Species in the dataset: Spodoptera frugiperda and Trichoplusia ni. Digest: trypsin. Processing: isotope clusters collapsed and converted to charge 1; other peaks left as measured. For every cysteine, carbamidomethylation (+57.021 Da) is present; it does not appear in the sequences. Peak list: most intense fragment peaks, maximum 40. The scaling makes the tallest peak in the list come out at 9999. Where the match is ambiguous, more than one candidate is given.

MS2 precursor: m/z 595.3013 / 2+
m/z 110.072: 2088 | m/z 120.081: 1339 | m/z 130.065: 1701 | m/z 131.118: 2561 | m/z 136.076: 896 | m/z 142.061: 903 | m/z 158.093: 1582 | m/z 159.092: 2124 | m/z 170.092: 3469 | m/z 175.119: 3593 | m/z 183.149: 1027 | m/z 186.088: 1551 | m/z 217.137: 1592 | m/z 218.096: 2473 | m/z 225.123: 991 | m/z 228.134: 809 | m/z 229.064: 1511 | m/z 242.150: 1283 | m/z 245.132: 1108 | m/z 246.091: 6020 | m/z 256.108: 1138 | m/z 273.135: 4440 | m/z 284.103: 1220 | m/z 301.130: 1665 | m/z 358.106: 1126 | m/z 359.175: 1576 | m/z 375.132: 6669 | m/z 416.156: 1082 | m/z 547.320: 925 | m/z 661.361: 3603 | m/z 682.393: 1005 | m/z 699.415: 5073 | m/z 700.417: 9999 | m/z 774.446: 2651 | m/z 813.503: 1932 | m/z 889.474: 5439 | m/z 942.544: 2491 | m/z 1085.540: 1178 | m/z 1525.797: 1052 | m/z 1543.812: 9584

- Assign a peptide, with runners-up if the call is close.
  NWDINTSALR
Estimated probability: 99%

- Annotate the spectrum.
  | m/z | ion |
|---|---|
| 889.474 | y8 |
| 273.135 | a2 |
| 661.361 | y6 |
| 175.119 | y1 |
| 774.446 | y7 |
| 159.092 | immonium W |
| 301.130 | b2 |
| 158.093 | y1-NH3 |
| 284.103 | b2-NH3 |
| 416.156 | b3 |
| 547.320 | y5 |

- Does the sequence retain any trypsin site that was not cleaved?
  None.

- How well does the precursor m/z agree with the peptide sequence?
  That is an error of -0.6 ppm, since the calculated m/z is 595.3016.

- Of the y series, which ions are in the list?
  y1, y5, y6, y7 and y8.